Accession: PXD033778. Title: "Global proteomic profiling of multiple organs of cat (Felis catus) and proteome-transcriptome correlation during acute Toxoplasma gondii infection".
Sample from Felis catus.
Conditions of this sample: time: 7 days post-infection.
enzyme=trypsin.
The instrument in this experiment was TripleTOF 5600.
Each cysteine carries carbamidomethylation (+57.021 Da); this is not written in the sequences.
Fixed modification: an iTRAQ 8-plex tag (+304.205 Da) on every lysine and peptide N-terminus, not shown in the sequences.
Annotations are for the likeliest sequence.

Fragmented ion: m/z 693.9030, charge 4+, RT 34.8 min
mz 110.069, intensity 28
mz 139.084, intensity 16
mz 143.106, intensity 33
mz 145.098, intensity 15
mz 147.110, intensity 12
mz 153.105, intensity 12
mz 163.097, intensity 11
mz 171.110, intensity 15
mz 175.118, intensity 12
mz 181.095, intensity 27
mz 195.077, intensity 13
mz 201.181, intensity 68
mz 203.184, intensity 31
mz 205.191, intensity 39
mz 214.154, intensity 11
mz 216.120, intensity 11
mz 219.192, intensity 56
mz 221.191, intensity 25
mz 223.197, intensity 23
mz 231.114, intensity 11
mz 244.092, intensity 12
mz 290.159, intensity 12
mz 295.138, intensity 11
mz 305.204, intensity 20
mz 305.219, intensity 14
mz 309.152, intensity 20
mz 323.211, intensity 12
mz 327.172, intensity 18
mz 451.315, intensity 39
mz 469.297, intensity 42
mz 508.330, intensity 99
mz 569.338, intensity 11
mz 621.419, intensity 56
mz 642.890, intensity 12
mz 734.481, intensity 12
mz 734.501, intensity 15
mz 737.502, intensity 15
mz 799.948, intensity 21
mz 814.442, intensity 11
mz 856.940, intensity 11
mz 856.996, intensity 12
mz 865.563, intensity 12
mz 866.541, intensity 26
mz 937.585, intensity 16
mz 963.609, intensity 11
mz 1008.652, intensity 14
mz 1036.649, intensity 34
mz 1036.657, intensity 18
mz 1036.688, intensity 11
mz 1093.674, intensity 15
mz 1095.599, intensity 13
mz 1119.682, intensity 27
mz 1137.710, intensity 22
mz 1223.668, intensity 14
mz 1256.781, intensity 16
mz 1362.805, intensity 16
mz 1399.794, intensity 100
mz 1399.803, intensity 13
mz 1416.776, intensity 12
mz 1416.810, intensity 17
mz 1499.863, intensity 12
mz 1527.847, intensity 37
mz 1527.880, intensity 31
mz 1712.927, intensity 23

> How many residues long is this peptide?
It has 17 residues.

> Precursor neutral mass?
That works out to 2771.583 Da: (m/z − 1.00728) × 4.

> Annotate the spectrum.
y1 +K: 451.315
y2 +G: 508.330
y3 +L: 621.419
y4 +I: 734.501
y6 +TQ: 963.609
b1 +K: 737.502
b2 +E: 866.541
b3 +A: 937.585
b3++: 469.297
b4 +V: 1036.657
b5 +T: 1137.710
b6++ +F: 642.890
b7 +D: 1399.803
b8 +Q: 1527.847
b9++ +A: 799.948
b10 +N: 1712.927
b5-H2O: 1119.682
a4: 1008.652
a8: 1499.863

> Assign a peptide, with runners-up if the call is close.
1) KEAVTFDQANPTQILGK: very high, 99%

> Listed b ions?
b1, b2, b3, b4, b5, b6, b7, b8, b9 and b10.